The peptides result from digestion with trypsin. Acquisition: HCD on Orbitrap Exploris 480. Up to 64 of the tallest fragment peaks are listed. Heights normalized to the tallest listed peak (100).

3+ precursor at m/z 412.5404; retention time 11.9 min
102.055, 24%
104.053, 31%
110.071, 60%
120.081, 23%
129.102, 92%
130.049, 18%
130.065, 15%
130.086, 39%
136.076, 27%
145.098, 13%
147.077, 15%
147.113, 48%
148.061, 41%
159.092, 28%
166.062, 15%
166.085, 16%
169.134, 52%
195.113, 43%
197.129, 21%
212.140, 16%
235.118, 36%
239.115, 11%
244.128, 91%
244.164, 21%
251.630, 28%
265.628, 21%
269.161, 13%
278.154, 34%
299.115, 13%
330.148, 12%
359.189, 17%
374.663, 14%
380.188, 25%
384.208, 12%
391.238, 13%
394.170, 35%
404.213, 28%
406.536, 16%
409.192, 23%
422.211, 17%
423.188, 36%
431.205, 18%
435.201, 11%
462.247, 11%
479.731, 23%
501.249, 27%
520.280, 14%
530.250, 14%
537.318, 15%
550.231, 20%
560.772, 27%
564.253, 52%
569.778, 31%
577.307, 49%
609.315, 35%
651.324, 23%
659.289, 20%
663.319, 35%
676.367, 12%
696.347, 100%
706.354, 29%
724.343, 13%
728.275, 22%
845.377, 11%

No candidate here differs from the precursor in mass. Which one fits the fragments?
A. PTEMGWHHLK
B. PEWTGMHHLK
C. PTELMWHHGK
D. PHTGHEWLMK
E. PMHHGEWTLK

Choice D, PHTGHEWLMK.

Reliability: 0.99
Ions assigned: immonium E (102.06) | immonium M (104.05) | immonium H (110.07) | y1-H2O (129.10) | y1-NH3 (130.09) | y1 (147.11) | immonium W (159.09) | b2 (235.12) | b5++ (265.63) | y2 (278.15) | b6++ (330.15) | y9+++ (380.19) | y3 (391.24) | prec-H2O+++ (406.54) | y6++ (422.21) | b7++ (423.19) | b8++ (479.73) | y8++ (501.25) | b5 (530.25) | y9-H2O++ (560.77) | y9++ (569.78) | b6 (659.29) | y5 (706.35) | b7 (845.38)